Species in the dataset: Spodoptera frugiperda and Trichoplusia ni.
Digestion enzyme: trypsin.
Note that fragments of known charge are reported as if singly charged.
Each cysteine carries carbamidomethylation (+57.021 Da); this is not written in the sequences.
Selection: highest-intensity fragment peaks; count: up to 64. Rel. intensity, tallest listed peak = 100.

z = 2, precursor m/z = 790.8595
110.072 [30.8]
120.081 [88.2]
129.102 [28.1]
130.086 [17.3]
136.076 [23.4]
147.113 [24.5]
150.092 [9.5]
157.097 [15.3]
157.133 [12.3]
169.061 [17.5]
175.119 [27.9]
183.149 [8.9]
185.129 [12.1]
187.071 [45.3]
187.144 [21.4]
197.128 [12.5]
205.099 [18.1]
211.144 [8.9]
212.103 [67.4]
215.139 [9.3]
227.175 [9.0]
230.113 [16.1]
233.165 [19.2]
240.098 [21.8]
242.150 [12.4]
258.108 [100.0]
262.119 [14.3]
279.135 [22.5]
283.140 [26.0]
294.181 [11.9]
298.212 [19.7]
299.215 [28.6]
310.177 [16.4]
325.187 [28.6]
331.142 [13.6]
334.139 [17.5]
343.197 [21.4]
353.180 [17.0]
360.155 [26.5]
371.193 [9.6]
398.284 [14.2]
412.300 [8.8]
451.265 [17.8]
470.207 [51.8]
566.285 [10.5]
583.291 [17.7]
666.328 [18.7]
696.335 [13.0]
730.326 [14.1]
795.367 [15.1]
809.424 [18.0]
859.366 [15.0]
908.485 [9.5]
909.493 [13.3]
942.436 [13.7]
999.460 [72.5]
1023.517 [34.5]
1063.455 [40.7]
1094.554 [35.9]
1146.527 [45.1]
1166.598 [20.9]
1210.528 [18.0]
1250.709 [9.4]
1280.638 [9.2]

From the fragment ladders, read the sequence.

Neutral mass 1579.704 Da (precursor m/z 790.8595, 2+).

y series (read from the C-terminus; start 19.018, water plus a proton):
y1 147.113: +128.095 = K
y2 310.177: +163.064 = Y
y3 470.207: +160.030 = C(+57.02)
y4 583.291: +113.084 = L/I
y5 730.326: +147.035 = M(+15.99)
y6 859.366: +129.040 = E
y8 1063.455: +204.089 = possibly F + G
y9 1210.528: +147.073 = F
The gap from the last y ion to the whole peptide (MH+) is 370.18, which corresponds to a stretch of undetermined residues

Series: b; read from: N-terminus; start: a proton (1.007):
b 187.071: +186.064 = possibly W, or A + D, or E + G
b 258.108: +71.037 = A
b 371.193: +113.085 = L/I

From these steps alone: <gap 186.064>ALF<gap 204.089>EM(ox)LCYK. Read L as L or I.

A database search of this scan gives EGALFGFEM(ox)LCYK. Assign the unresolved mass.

EG weighs 186.064, for the gap of 186.064.
GF weighs 204.090, for the gap of 204.089.
Its calculated mass is 1579.705 Da, and the precursor gives 1579.704.

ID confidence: very strong
Annotated peaks:
120.081,imm(F)
129.102,y1-18
130.086,y1-17
136.076,imm(Y)
147.113,y1
169.061,b2-18
187.071,b2
230.113,a3
240.098,b3-18
242.150,internal-GAL
258.108,b3
310.177,y2
334.139,internal-GFE
343.197,a4
353.180,b4-18
371.193,b4
470.207,y3
583.291,y4
666.328,y5-64
730.326,y5
795.367,y6-64
859.366,y6
942.436,y7-64
999.460,y8-64
1063.455,y8
1146.527,y9-64
1210.528,y9